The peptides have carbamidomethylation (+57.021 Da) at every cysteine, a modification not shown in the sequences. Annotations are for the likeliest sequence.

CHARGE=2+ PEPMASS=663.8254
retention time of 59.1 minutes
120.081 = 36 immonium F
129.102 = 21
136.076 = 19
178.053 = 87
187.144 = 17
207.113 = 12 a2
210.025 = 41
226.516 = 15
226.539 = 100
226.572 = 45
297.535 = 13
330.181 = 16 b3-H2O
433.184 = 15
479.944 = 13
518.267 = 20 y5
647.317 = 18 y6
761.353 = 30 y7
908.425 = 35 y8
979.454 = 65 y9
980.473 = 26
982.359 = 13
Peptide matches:
- FSIAFNEGNTAR (90%)
Chemical formula: C58H87N17O19 | Cleavages seen: 5 of 11 | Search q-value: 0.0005 | Observed mass: 1325.636 Da | Order not shown by the fragments: F1-I3, G8-R12

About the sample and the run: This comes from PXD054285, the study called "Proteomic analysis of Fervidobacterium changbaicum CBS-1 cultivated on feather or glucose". The sample under study is from Fervidobacterium changbaicum. Recorded for this sample: strain: CBS-1; genome: CP026721. The protease here was trypsin. The measurements were made on Orbitrap Exploris 480.